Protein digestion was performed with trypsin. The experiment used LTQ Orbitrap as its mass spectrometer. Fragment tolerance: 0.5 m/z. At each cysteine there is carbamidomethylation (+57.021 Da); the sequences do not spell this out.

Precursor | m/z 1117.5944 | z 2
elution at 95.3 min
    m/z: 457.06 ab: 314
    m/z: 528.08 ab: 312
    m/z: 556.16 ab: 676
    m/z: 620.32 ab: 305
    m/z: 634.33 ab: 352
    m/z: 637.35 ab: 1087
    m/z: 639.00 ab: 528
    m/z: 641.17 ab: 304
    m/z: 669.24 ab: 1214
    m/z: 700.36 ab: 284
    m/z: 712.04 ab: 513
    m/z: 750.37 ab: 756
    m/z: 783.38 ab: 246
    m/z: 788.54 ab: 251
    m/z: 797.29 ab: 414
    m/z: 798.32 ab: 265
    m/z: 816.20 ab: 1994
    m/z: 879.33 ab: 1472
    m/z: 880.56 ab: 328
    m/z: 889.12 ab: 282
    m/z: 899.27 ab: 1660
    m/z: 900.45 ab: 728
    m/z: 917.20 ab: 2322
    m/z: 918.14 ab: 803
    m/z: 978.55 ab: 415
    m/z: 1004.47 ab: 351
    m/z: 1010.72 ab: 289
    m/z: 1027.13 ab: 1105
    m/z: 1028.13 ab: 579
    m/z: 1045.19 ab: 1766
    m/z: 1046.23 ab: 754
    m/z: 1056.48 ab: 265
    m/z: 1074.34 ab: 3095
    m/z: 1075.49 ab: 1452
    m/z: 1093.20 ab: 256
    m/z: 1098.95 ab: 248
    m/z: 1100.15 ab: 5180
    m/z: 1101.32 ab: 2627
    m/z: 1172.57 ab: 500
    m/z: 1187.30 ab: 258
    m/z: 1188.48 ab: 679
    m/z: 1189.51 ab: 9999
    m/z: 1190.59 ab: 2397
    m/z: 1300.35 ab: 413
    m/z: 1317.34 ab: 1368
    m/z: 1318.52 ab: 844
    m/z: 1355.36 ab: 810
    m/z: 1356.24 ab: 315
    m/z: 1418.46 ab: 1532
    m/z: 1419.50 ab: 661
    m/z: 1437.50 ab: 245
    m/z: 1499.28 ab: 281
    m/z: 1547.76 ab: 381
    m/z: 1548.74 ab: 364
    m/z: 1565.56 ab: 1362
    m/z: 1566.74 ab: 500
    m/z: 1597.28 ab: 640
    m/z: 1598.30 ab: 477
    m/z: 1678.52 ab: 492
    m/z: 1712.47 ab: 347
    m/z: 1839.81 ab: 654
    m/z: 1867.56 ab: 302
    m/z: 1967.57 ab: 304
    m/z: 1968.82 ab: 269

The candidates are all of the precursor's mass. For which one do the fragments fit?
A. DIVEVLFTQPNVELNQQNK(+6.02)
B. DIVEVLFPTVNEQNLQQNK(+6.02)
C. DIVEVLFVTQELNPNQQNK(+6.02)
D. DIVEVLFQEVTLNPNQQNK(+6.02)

Candidate A. Matched b and y ions by option: 21 for A, 13 for B, 13 for C and 14 for D.

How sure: very strong
Peak assignments:
- 457.06: b4
- 528.08: a5
- 556.16: b5
- 637.35: y5
- 641.17: a6
- 669.24: b6
- 750.37: y6
- 783.38: y13++
- 816.20: b7
- 879.33: y7
- 899.27: b8-H2O
- 900.45: b8-H2O isotope
- 917.20: b8
- 918.14: b8 isotope
- 978.55: y8
- 1027.13: b9-H2O
- 1028.13: b9-H2O isotope
- 1045.19: b9
- 1046.23: b9 isotope
- 1074.34: y9-H2O
- 1075.49: y9-H2O isotope
- 1189.51: y10
- 1190.59: y10 isotope
- 1300.35: y11-NH3
- 1317.34: y11
- 1318.52: y11 isotope
- 1355.36: b12
- 1356.24: b12 isotope
- 1418.46: y12
- 1419.50: y12 isotope
- 1565.56: y13
- 1566.74: y13 isotope
- 1678.52: y14
- 1839.81: b16